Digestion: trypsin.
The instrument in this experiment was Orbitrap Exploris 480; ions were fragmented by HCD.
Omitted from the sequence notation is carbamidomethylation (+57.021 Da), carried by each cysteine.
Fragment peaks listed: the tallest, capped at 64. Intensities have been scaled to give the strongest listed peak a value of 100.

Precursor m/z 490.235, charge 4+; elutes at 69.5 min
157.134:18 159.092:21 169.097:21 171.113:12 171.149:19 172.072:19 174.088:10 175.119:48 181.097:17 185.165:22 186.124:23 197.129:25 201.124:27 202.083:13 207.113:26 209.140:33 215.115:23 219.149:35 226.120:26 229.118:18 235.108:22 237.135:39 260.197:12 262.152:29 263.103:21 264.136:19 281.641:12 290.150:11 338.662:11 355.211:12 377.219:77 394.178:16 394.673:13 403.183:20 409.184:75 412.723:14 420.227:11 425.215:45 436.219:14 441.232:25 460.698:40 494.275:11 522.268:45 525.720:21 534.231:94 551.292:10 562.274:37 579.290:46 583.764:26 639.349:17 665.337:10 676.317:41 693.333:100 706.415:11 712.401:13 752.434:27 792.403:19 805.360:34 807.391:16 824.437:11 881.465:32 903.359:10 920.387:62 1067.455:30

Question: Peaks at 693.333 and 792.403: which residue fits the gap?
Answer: Peak-to-peak difference 99.070; matches valine (V), residue mass 99.068.

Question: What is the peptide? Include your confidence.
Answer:
#1 HVGDLGNVVFDENHYSR [confident]

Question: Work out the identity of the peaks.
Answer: 175.119 -> y1 | 262.152 -> y2 | 425.215 -> y3 | 562.274 -> y4 | 281.641 -> y4++ | 676.317 -> y5 | 338.662 -> y5++ | 805.360 -> y6 | 403.183 -> y6++ | 920.387 -> y7 | 460.698 -> y7++ | 1067.455 -> y8 | 534.231 -> y8++ | 583.764 -> y9++ | 237.135 -> b2 | 409.184 -> b4 | 522.268 -> b5 | 579.290 -> b6 | 290.150 -> b6++ | 693.333 -> b7 | 792.403 -> b8 | 394.178 -> y6-H2O++ | 394.673 -> y6-NH3++ | 903.359 -> y7-NH3 | 525.720 -> y8-NH3++ | 209.140 -> a2 | 494.275 -> a5 | 551.292 -> a6 | 665.337 -> a7 | 171.113 -> LG internal | 172.072 -> GN internal | 201.124 -> DL-CO internal | 229.118 -> DL internal | 235.108 -> FD-CO internal | 263.103 -> FD internal

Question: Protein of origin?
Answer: Superoxide dismutase [Cu-Zn] (time, Q08J22), residues 100 to 116; the same sequence is also encoded elsewhere (other genes: 1).

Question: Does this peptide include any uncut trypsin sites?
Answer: No, none.